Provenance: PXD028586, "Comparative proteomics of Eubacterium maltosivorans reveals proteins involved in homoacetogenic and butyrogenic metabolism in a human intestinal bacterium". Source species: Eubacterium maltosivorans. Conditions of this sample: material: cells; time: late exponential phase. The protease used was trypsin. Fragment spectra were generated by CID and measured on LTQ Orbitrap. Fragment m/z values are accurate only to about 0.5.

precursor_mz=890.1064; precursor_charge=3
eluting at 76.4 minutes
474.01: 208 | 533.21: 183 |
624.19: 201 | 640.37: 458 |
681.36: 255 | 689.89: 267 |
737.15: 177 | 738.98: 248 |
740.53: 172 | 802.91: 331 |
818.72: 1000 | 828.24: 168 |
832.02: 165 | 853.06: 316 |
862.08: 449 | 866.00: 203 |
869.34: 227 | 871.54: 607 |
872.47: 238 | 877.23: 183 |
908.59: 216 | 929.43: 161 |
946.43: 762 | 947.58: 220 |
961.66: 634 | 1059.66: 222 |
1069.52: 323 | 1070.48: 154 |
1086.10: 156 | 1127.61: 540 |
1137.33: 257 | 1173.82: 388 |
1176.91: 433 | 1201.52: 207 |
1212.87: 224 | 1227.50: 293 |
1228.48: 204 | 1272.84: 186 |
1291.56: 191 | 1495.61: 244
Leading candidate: C[Propionamide]AADHVAENTITVVNLPNDEMKGR
Posterior probability: 90%
Mods: propionamide on C1
Theoretical neutral mass: 2667.2745 Da
Mass error: +8.6 ppm
Explained intensity: 37%
Protein: Ribonuclease Y (rny, A0A4V1GLX5)
Location: 195-218
Species: Eubacterium maltosivorans
Measured neutral mass: 2667.297 Da
Assigned peaks: 474.01 y8++ | 640.37 b12-H2O++ or a6 | 689.89 b13-H2O++ | 737.15 y13++ | 853.06 b16-H2O++ | 862.08 b16++ | 929.43 y8-NH3 | 946.43 y8 | 947.58 y8 M+1 | 1059.66 y9 | 1173.82 y10 | 1176.91 y21++ | 1272.84 y11 | 1495.61 b14